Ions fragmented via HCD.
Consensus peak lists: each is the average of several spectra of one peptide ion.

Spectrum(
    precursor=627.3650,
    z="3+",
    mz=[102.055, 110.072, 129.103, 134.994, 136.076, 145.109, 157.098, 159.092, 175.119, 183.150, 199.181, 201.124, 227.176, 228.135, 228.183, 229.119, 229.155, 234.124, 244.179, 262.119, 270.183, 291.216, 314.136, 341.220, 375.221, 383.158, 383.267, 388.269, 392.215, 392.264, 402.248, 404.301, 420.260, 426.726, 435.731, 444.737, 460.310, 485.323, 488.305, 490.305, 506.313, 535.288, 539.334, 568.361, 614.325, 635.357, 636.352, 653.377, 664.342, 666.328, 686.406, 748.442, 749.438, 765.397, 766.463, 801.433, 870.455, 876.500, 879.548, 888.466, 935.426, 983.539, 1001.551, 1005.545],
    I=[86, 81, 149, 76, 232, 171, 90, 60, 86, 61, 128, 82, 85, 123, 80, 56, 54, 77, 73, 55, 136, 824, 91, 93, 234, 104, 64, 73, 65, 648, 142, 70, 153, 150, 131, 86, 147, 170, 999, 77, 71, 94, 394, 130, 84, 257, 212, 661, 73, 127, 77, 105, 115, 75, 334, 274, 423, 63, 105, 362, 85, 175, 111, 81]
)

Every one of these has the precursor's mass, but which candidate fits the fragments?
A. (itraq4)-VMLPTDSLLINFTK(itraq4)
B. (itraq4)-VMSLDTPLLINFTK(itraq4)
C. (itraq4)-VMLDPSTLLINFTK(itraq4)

A fits best.

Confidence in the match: secure
Fragment annotation: {"cleaved tag": 145.109, "internal LL-CO": 199.181, "internal SL": 201.124, "internal LL": 227.176, "internal IN": 228.135, "internal NF-CO": 234.124, "b1": 244.179, "internal NF": 262.119, "y1": 291.216, "internal PTD": 314.136, "internal LIN": 341.220, "b2": 375.221, "y2": 392.264, "a3": 460.310, "b3": 488.305, "y3": 539.334, "y4-H2O": 635.357, "y4-NH3": 636.352, "y4": 653.377, "b5": 686.406, "y5-NH3": 749.438, "y5": 766.463, "b6": 801.433, "b7-H2O": 870.455, "y6": 879.548, "b7": 888.466, "b8-H2O": 983.539, "b8": 1001.551}